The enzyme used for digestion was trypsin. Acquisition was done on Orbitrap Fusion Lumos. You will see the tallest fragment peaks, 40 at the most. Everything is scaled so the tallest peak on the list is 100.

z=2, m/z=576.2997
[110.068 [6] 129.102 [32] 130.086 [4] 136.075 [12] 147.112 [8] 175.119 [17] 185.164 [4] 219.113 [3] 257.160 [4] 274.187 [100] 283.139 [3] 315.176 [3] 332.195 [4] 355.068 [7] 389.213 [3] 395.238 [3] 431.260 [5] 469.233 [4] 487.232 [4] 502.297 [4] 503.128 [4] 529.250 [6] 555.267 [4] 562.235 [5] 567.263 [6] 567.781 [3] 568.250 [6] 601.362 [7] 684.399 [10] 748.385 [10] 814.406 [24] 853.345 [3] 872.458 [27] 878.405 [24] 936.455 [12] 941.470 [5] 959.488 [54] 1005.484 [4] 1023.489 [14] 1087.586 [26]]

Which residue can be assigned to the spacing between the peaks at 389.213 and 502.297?
Spacing 113.084 -> leucine or isoleucine (L/I), residue mass 113.084.

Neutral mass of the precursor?
1150.585 Da, from (m/z − 1.00728) × 2.

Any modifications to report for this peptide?
Yes. On the peptide: oxidation on M5.

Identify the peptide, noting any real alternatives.
* KSGMM[Oxidation]VIDVR - 90%
* KSGM[Oxidation]MVIDVR - 5%
Same sequence; the site is what is uncertain.

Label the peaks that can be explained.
{"175.119": "y1 +R", "274.187": "y2 +V", "389.213": "y3 +D", "502.297": "y4 +I", "601.362": "y5 +V", "748.385": "y6 +M[Oxidation]", "936.455": "y8 +GM", "1023.489": "y9 +S", "878.405": "b8", "257.160": "y2-NH3", "684.399": "y6-CH4SO", "872.458": "y8-CH4SO", "959.488": "y9-CH4SO", "1005.484": "y9-H2O", "487.232": "b5-CH4SO", "814.406": "b8-CH4SO", "567.781": "p-NH3²⁺"}

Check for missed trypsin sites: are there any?
1 missed, following K1.

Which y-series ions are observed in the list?
y1, y2, y3, y4, y5, y6, y8 and y9.